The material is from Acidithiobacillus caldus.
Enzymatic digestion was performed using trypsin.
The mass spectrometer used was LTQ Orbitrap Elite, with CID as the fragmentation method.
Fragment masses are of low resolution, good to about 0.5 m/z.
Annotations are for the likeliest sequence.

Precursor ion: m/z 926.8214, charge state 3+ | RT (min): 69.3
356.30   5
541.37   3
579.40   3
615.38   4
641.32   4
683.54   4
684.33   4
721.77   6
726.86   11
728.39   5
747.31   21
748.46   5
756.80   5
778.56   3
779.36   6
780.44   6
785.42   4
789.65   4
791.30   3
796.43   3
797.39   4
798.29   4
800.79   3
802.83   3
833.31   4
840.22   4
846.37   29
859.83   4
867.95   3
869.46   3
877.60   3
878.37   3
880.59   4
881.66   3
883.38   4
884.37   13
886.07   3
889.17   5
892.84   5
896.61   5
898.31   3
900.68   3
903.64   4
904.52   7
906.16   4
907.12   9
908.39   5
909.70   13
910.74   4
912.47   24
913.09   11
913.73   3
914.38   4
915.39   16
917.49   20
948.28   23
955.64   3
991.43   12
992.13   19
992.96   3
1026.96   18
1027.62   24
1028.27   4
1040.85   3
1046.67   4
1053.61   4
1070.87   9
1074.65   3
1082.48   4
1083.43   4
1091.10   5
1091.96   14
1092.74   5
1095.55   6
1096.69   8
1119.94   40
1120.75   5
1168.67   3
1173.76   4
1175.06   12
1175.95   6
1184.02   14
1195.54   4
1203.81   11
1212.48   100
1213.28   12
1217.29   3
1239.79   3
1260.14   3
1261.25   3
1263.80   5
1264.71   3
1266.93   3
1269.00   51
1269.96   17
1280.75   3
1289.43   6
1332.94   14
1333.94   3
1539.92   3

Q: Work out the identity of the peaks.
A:
615.38: y5
728.39: y6 +I
1027.62: y9 +DAL
948.28: y17++
991.43: y18++ +S
1026.96: y19++ +A
1091.10: y20++ +Q
1119.94: y21++ +G
1184.02: y22++ +Q
1212.48: y23++ +G
1269.00: y24++ +I
846.37: y24+++
1332.94: y25++ +Q
356.30: b3 +NQI
541.37: b5 +GQ
797.39: b8 +GQA
884.37: b9 or y15++
912.47: y8 or y16++
1175.06: y22-H2O++ or y22-NH3++

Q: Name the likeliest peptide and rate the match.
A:
- NQIGQGQASAGPLDEERDALINLLQK (0.99)

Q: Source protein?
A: Fis family transcriptional regulator (BAE27_08445, A0A1E7Z0F2), residues 392 to 417.

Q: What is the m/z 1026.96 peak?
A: m/z 1026.96, ion y19++, the last 19 residues (ASAGPLDEERDALINLLQK), charge 2+.

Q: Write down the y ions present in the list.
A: y5, y6, y9, y17, y18, y19, y20, y21, y22, y23, y24 and y25.